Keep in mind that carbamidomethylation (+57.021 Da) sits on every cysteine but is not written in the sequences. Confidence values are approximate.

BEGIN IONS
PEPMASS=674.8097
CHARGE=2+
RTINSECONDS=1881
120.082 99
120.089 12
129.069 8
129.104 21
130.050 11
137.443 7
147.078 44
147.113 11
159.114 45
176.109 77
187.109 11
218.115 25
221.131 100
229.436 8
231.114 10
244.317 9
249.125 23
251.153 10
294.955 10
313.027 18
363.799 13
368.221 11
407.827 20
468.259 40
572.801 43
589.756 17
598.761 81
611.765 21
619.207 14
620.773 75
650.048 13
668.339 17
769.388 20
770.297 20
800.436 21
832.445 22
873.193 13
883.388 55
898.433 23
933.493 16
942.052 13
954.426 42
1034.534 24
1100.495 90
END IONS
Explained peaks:
y1: 147.078
y2: 218.115
y4: 468.259
y6: 668.339
y7: 769.388
y8: 898.433
y10: 1100.495
b2: 249.125
y1-NH3: 130.050
b2-H2O: 231.114
a2: 221.131
immonium F: 120.082
Candidate: FTN[Deamidated]SETAEHIAQ
Est. probability: 99%
Modified residues: deamidation on N3; Calculated monoisotopic mass: 1347.5943 Da; Precursor error: +7.8 ppm; Species: Homo sapiens; Precursor neutral mass: 1347.605 Da; Order not shown by the fragments: F1-T2, N3-S4, A7-E8, H9-I10

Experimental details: The specimen is from Homo sapiens. The experiment used HCD for fragmentation.